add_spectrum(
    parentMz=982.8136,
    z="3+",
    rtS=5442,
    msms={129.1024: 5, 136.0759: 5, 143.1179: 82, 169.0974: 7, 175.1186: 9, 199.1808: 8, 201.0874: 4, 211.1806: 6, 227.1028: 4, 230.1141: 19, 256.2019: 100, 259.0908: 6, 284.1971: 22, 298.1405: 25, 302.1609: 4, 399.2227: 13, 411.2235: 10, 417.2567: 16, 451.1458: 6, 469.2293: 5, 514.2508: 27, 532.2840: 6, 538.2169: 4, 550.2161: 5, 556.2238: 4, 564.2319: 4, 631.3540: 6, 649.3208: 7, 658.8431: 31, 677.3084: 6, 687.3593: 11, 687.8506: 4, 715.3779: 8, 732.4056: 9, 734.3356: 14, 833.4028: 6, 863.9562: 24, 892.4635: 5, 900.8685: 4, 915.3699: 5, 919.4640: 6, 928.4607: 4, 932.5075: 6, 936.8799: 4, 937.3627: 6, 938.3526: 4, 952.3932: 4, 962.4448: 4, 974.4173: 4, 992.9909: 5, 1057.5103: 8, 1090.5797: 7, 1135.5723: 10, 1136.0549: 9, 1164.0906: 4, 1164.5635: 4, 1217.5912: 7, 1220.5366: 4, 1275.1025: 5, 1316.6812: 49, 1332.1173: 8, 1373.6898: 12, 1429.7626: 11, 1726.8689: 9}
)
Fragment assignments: y1 +R = 175.1186, y3 +NK = 417.2567, y4 +D = 532.2840, y5 +V = 631.3540, y6 +T = 732.4056, y8 +SL = 932.5075, y10 +GT = 1090.5797, y12 +PE = 1316.6812, y12++ = 658.8431, y13 +L = 1429.7626, y13++ = 715.3779, y16 +PAE = 1726.8689, y16++ = 863.9562, y17++ +E = 928.4607, y18++ +E = 992.9909, y19++ +E = 1057.5103, y21++ +GV = 1135.5723, y24++ +DDY = 1332.1173, b2 +(+57.02)-LI = 284.1971, b3 +D = 399.2227, b4 +D = 514.2508, b5 +Y = 677.3084, b6 +G = 734.3356, b7 +V = 833.4028, b8 +E = 962.4448, b10 +EE = 1220.5366, y17-H2O++ = 919.4640, a1 = 143.1179, a2 = 256.2019, a5 = 649.3208, int. PA = 169.0974, int. AE = 201.0874, int. EP = 227.1028, int. EE = 259.0908, int. EPA = 298.1405, int. PAEL = 411.2235, int. DDYG = 451.1458, int. ELPE = 469.2293, Imm-Y = 136.0759
Top candidate: (+57.02)-LIDDYGVEEEPAELPEGTSLTVDNKR
ID confidence: fair, 75%
Precursor neutral mass: 2945.419 Da

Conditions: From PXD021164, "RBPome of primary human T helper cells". The specimen is from Homo sapiens. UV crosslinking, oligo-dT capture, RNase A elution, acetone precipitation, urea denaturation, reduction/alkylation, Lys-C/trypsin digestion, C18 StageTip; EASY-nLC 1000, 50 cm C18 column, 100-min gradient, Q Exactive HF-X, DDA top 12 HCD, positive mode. Recorded for this sample: material: CD4+ T helper cells (TH0 culture); treatment: UV crosslinking; extract: oligo-dT RNA interactome capture eluate, RNase treated. The peptides result from digestion with trypsin. Peptide fragmentation: HCD.